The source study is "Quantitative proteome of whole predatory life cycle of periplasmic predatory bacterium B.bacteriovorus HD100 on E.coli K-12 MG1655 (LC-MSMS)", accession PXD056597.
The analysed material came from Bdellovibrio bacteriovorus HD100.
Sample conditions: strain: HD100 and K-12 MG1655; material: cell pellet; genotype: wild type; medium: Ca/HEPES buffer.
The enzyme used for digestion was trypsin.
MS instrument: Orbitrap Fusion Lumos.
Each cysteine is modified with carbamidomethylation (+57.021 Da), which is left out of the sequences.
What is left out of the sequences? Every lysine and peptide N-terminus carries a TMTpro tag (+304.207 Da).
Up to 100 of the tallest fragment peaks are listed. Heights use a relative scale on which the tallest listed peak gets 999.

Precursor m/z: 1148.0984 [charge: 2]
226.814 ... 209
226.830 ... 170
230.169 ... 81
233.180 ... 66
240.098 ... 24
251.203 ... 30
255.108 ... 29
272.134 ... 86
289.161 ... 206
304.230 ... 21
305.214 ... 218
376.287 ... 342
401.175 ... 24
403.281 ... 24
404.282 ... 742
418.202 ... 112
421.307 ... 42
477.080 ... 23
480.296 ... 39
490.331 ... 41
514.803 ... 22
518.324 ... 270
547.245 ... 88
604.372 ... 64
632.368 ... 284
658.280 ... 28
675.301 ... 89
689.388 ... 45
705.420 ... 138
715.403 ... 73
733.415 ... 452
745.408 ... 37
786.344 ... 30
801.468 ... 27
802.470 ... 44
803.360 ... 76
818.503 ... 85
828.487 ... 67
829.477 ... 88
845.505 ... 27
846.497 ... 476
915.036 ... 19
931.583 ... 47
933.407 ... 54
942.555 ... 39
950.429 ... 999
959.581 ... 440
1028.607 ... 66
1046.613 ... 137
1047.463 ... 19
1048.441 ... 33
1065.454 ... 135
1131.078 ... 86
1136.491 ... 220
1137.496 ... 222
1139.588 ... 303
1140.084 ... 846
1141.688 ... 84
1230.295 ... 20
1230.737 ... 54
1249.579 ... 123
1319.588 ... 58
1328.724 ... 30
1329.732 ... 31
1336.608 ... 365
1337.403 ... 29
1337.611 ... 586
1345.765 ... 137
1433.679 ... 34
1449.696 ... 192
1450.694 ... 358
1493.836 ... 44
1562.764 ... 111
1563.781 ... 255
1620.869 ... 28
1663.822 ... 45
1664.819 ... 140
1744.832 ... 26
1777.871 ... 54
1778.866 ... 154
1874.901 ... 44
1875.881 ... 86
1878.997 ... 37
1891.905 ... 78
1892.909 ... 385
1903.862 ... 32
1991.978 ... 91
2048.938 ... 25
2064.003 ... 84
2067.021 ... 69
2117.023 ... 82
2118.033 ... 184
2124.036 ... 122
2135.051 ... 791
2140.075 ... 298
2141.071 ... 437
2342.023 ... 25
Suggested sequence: VNNTLISLADFQQEENR
Chance of being right: 99%
Calculated mass: 2294.1827 Da
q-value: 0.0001
Protein match: Uncharacterized protein (Bd2456, Q6MKE2)
Position in protein: 50-66
Protein's organism: Bdellovibrio bacteriovorus
Observed mass: 2294.182 Da
Residues the ladder does not order: N16-R17
Identified fragments: 272.134: y2-NH3+, 289.161: y2+, 305.214: intact tag, 376.287: a1+, 401.175: y3-NH3+, 404.282: b1+, 418.202: y3+, 490.331: a2+, 518.324: b2+, 547.245: y4+, 604.372: a3+, 632.368: b3+, 658.280: y5-NH3+, 675.301: y5+, 705.420: a4+, 715.403: b4-H2O+, 733.415: b4+, 786.344: y6-NH3+, 803.360: y6+, 818.503: a5+, 828.487: b5-H2O+, 829.477: b5-NH3+, 846.497: b5+, 931.583: a6+, 933.407: y7-NH3+, 942.555: b6-NH3+, 950.429: y7+, 959.581: b6+, 1028.607: b7-H2O+, 1046.613: b7+, 1048.441: y8-NH3+, 1065.454: y8+, 1136.491: y9+, 1137.496: y9+ 13C, 1139.588: parent-NH3++, 1141.688: b8-H2O+, 1230.737: b9+, 1249.579: y10+, 1319.588: y11-NH3+, 1328.724: b10-NH3+, 1329.732: b10-NH3+ 13C, 1336.608: y11+, 1337.611: y11+ 13C, 1345.765: b10+, 1449.696: y12+, 1562.764: y13+, 1620.869: b12+, 1663.822: y14+, 1777.871: y15+, 1874.901: y16-NH3+, 1891.905: y16+